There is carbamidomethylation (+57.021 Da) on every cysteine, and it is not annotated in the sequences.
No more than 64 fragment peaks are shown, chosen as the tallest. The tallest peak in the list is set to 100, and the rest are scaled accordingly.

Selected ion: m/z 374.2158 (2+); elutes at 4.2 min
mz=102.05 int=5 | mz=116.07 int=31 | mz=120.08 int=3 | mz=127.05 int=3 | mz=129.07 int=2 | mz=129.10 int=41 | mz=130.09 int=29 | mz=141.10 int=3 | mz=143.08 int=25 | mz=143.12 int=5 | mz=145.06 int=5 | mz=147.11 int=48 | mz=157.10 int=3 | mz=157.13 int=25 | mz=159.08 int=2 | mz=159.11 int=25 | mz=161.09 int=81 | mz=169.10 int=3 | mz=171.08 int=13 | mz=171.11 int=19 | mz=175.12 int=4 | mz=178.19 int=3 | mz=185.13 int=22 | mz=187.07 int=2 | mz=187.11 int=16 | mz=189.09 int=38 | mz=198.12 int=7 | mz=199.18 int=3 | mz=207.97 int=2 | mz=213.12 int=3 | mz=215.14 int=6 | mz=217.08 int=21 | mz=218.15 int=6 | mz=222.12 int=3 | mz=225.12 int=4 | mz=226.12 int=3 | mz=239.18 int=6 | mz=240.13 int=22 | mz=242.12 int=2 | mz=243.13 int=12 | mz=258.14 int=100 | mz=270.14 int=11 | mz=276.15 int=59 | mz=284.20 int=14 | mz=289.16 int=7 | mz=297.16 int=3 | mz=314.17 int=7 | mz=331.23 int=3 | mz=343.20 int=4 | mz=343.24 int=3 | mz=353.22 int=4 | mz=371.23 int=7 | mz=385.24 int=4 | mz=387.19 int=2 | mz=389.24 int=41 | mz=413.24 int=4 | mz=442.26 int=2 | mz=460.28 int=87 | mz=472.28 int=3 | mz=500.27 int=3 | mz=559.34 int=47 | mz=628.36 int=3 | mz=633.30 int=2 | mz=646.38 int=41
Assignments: [(147.11, "y1"), (276.15, "y2"), (389.24, "y3"), (460.28, "y4"), (559.34, "y5"), (646.38, "y6"), (189.09, "b2"), (472.28, "b5"), (129.10, "y1-H2O"), (130.09, "y1-NH3"), (258.14, "y2-H2O"), (371.23, "y3-H2O"), (442.26, "y4-H2O"), (628.36, "y6-H2O"), (171.08, "b2-H2O"), (270.14, "b3-H2O"), (161.09, "a2"), (143.12, "int VA-CO"), (157.13, "int AL-CO"), (159.11, "int SV-CO"), (169.10, "int SV-H2O"), (171.11, "int VA"), (185.13, "int AL"), (187.11, "int SV"), (215.14, "int LE-CO"), (225.12, "int LE-H2O"), (243.13, "int LE"), (284.20, "int VAL"), (314.17, "int ALE"), (413.24, "int VALE"), (102.05, "imm E")]
Proposed sequence: TSVALEK [99%]
Theoretical neutral mass: 746.4174 Da
Error: -0.5 ppm
Explained intensity: 80%
Bonds covered: 6 of 6
Precursor neutral mass: 746.417 Da
Order not shown by the fragments: none

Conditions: Sample details: material: cells. Proteins were proteolysed with trypsin. The spectra were recorded on Orbitrap Fusion Lumos.